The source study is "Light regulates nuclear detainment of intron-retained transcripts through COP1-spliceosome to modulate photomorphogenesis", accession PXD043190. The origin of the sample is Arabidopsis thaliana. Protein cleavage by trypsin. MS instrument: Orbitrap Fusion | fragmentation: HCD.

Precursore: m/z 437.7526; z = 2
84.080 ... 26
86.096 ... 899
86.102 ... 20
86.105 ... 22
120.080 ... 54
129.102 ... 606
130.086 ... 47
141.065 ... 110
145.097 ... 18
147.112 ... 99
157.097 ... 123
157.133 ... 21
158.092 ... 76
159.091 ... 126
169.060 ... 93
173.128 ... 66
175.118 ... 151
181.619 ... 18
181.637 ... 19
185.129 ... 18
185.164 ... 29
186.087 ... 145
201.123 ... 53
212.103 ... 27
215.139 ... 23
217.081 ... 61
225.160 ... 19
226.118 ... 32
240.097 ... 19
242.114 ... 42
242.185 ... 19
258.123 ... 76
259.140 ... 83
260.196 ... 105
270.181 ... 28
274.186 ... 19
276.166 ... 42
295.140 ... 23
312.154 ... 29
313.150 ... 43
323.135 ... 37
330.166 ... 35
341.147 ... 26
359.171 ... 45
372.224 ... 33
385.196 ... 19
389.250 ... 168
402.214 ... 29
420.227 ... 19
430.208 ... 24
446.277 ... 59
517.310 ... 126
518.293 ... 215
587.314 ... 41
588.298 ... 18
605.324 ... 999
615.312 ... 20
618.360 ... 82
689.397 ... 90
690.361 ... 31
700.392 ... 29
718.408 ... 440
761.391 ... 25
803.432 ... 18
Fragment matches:
y1	175.118
y2	276.166
y3	389.250
y4	518.293
y5	605.324
y6	718.408
b2	157.097
b3	270.181
b7	700.392
y1-17	158.092
y2-17	259.140
y3-17	372.224
y5-18	587.314
y5-17	588.298
a2	129.102
a3	242.185
int IS-28	173.128
int IS	201.123
int IT	215.139
int SE	217.081
int ISE-18	312.154
int ISE	330.166
immonium L/I	86.096
Likeliest peptide: GVISEITR, 99%
PTMs: none; Calculated monoisotopic mass: 873.4920 Da; Stretches of unproven order: G1-V2